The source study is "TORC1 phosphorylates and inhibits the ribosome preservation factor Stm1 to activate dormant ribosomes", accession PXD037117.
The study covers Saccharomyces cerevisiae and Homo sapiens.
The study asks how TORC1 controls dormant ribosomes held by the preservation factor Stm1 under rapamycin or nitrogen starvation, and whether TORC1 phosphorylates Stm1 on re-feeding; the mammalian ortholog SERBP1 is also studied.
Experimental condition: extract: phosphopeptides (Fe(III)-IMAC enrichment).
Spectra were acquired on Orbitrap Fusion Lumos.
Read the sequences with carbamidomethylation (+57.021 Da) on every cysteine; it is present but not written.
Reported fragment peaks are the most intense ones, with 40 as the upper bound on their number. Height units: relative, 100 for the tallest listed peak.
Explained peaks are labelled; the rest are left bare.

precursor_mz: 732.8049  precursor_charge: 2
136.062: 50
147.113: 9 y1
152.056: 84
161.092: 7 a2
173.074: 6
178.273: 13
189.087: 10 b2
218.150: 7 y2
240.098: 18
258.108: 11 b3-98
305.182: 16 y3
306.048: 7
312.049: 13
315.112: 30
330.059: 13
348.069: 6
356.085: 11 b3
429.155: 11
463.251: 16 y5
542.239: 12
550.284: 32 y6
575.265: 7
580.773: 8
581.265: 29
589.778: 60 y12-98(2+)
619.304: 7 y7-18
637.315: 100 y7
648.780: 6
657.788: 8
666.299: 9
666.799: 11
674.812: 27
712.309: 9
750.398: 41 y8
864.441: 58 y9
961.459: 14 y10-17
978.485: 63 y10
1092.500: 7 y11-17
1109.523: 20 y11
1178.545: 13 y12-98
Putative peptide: STS[Phospho]MNNLSSGTSAK - 0.95
Modifications: phosphorylation on S3
Calculated monoisotopic mass: 1463.5963 Da
Explained intensity: 57%